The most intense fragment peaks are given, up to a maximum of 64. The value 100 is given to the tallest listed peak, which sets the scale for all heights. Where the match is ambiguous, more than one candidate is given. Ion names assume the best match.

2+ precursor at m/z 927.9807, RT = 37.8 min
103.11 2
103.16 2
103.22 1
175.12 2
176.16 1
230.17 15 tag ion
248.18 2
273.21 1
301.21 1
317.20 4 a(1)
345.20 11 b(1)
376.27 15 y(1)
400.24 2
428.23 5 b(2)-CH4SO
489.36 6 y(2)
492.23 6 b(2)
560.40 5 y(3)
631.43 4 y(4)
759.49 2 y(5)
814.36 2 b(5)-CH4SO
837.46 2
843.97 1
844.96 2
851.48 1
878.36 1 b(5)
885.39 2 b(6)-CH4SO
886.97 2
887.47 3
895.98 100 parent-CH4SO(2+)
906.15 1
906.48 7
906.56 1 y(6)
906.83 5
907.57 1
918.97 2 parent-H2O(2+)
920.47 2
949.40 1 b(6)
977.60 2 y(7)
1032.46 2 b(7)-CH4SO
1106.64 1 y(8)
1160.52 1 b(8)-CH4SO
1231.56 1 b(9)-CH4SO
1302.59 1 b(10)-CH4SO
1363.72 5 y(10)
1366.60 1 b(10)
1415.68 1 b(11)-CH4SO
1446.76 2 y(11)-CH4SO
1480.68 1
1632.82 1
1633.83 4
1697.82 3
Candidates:
- [+229.1629]-DM[+15.9949]PC[+57.0215]EAFQAALK[+229.1629] [near certain, 99%]
Formula: C75[13C]8H133N17[15N]2O24S2 | Theoretical neutral mass: 1853.9421 Da | Share of listed intensity explained: 79% | Backbone bonds with an ion: 10 of 11 | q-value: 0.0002 | Observed mass: 1853.947 Da

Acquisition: This sample is of Oceanidesulfovibrio marinus origin. Sample conditions: run type: fraction series; strain: CS1; material: cells. Cleaved with trypsin. Instrument used: Q Exactive Plus. Fragmentation used: HCD.